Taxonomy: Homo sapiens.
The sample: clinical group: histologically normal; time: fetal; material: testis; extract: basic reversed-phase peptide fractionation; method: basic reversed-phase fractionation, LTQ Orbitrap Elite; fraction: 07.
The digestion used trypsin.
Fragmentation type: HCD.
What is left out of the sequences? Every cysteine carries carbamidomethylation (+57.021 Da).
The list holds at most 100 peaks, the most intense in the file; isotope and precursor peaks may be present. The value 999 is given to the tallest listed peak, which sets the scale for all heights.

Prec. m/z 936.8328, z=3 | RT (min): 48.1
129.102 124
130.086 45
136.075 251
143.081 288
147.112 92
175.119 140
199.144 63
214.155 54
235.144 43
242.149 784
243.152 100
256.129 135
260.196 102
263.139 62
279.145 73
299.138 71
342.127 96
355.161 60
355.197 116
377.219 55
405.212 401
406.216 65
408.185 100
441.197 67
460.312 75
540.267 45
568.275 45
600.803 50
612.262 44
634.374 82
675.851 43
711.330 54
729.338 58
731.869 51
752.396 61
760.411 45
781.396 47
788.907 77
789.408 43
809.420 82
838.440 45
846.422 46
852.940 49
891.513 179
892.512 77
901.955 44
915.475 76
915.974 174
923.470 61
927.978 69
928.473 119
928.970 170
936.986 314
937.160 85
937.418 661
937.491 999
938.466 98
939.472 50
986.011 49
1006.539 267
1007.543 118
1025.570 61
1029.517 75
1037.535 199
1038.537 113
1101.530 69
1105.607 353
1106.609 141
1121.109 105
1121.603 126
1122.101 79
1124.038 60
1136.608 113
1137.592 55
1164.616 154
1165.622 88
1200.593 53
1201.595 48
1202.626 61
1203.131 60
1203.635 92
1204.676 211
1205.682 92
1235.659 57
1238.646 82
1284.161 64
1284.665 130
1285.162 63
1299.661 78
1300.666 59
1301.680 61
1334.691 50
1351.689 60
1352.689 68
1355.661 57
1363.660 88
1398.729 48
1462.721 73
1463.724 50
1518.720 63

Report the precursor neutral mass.
In daltons, 2807.477, from (m/z − 1.00728) × 3.

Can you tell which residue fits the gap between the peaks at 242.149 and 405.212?
Between the peaks lies a gap of 163.063, matching tyrosine (Y), for which the residue mass is 163.063.

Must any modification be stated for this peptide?
Yes, the peptide has carbamylation on the N-terminus.

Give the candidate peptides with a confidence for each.
[Carbamyl]-VVYYPTRGGKPDEVVVDGTVSSTVLK (prob. 99%)

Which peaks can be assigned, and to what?
129.102	y1-18
130.086	y1-17
136.075	imm. Y
143.081	b1
147.112	y1
199.144	internal-VV
214.155	a2
235.144	internal-VY-28
242.149	b2
243.152	b2+i
260.196	y2
263.139	internal-VY
342.127	internal-PDE
377.219	a3
405.212	b3
406.216	b3+i
441.197	internal-PDEV
460.312	y4
540.267	internal-PDEVV
568.275	b4
634.374	y6
891.513	y9
892.512	y9+i
1006.539	y10
1007.543	y10+i
1029.517	b19-18(2+)
1105.607	y11
1106.609	y11+i
1121.109	y22(2+)
1121.603	y22(2+)+i
1122.101	y22(2+)+2i
1164.616	b10
1165.622	b10+i
1202.626	y23(2+)
1203.131	y23(2+)+i
1203.635	y23(2+)+2i
1204.676	y12
1205.682	y12+i
1284.161	y24(2+)
1284.665	y24(2+)+i
1285.162	y24(2+)+2i

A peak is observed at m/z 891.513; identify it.
m/z 891.513 is labelled y9, which refers to the last 9 residues (GTVSSTVLK), charge 1+.

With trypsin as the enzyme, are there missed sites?
Yes: after R7 (1 in all).